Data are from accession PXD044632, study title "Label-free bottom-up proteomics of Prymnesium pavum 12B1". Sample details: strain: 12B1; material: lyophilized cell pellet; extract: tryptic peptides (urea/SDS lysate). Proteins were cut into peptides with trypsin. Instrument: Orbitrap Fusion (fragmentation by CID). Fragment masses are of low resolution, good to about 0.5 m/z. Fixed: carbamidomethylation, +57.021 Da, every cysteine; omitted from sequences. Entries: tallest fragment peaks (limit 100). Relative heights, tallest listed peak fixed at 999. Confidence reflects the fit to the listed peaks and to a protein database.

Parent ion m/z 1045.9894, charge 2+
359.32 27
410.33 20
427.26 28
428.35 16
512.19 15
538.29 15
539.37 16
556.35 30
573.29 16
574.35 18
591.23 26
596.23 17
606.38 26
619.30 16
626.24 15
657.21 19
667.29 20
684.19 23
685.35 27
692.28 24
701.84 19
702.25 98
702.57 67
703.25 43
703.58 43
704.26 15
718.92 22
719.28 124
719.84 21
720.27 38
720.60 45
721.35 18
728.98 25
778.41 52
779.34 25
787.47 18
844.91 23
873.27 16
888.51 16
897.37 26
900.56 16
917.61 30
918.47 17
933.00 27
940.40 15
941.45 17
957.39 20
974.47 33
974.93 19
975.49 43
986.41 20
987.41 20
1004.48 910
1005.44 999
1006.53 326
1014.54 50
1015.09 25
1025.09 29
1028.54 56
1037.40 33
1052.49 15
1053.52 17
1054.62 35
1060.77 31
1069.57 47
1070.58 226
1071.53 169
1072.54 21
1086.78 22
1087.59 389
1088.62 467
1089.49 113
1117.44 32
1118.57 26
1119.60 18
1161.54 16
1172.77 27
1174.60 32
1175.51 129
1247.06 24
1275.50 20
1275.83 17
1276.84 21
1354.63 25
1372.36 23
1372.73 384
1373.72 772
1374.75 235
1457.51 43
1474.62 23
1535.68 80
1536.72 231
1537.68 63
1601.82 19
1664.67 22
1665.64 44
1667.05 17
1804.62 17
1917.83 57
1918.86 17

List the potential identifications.
LNAQEYPTGIPECGSDALR [98%]

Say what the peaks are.
m/z 359.32: y3 +ALR
m/z 778.41: y7
m/z 1004.48: y9 +PE
m/z 1174.60: y11 +GI
m/z 1372.73: y13 +PT
m/z 1535.68: y14 +Y
m/z 427.26: b4
m/z 556.35: b5 +E
m/z 719.28: b6 +Y
m/z 917.61: b8 +PT
m/z 974.47: b9 +G
m/z 1087.59: b10 +I
m/z 1354.63: y13-H2O
m/z 410.33: b4-NH3
m/z 702.25: b6-NH3
m/z 957.39: b9-NH3
m/z 1069.57: b10-H2O
m/z 1070.58: b10-NH3
m/z 779.34: y7 M+1
m/z 918.47: b8 M+1
m/z 1071.53: b10-NH3 M+1

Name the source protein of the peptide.
Valine--tRNA ligase, mitochondrial (AB1Y20_001147, A0AB34KA75), residues 963 to 981.

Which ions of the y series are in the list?
y3, y7, y9, y11, y13 and y14.

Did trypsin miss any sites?
No missed cleavages.